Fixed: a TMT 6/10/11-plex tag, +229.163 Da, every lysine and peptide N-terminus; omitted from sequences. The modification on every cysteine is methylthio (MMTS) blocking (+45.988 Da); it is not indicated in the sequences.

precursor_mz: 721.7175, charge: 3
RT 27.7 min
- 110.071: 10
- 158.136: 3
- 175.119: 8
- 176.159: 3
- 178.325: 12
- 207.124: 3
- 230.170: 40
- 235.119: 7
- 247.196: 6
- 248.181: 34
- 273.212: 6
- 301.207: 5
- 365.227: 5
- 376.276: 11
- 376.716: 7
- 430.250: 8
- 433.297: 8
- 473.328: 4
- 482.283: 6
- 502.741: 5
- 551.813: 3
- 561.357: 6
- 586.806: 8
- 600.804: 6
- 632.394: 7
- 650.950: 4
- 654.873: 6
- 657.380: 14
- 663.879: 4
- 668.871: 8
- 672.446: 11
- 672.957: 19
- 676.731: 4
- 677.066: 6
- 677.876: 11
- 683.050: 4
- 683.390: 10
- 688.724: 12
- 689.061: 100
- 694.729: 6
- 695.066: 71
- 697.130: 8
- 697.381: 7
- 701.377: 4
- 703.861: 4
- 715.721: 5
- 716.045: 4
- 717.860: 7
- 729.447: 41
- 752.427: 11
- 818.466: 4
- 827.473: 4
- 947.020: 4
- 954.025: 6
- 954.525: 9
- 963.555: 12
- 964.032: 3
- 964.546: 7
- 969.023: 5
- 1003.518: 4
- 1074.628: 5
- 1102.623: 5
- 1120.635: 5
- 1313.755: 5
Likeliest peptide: AEPRS[Phospho]PGPVPHPAQGK (0.99)
Chemical formula: C87[13C]8H154N25[15N]2O28P | Backbone bonds with an ion: 10 of 15 | Protein's organism: Mus musculus | Observed mass: 2162.131 Da | Cleavage: one end was not made by the enzyme | Order not fixed by the main ion series: P3-S5, P6-G7, P8-V9, P10-H11
Matched peaks: imm H 110.071; internal PH-CO 207.124; tag ion 230.170; internal PH 235.119; a(1) 273.212; b(1) 301.207; y(5)++ 365.227; y(1) 376.276; b(5)-H3PO4++ 376.716; b(2) 430.250; y(2) 433.297; y(7)++ 482.283; b(7)++ 502.741; b(9)-H3PO4++ 551.813; y(3) 561.357; b(9)++ 600.804; y(4) 632.394; y(11)++ 657.380; b(11)-H3PO4++ 668.871; parent-H3PO4+++ 689.061; parent-H2O+++ 715.721; parent-NH3+++ 716.045; b(11)++ 717.860; y(5) 729.447; b(5)-H3PO4 752.427; y(14)-H3PO4++ 818.466; y(7) 963.555; b(9)-H3PO4 1102.623; y(11) 1313.755

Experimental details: The sample was obtained from Mus musculus. Recorded for this sample: strain: C57BL/6J; material: quadriceps muscle; extract: TiO2 phosphopeptide enrichment (acetyl-lysine flow-through); sex: female; mixed groups: young, aged, aged + Corylin, pooled reference. The digesting enzyme was trypsin. Instrument = Orbitrap Fusion Lumos.